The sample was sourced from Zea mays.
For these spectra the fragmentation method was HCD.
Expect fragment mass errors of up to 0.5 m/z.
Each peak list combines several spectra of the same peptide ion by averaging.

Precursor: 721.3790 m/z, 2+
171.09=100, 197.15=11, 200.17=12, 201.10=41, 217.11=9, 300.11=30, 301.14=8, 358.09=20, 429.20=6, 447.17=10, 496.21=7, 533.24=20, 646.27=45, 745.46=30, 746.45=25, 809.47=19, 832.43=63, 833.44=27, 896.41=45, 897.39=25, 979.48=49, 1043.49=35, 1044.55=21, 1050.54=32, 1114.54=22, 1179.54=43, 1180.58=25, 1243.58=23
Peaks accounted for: a2+ (171.09), a3+ (300.11), y6+ (809.47), y7+ (896.41), y7+ isotope (897.39), y8+ (1043.49), y8+ isotope (1044.55), y9+ (1114.54), y10+ (1243.58)
Peptide: VVEAFSVLQFM(+15.99)R
Confidence: 0.90
Also possible: -
Mods: oxidation on M11
Theoretical neutral mass: 1440.7435 Da
Bond coverage: 5 of 11
From protein: Pentatricopeptide repeat-containing protein CRP1, chloroplastic (CRP1, A0A1D6IEG9)
Residues: 595-606
Residues the ladder does not order: V7-R12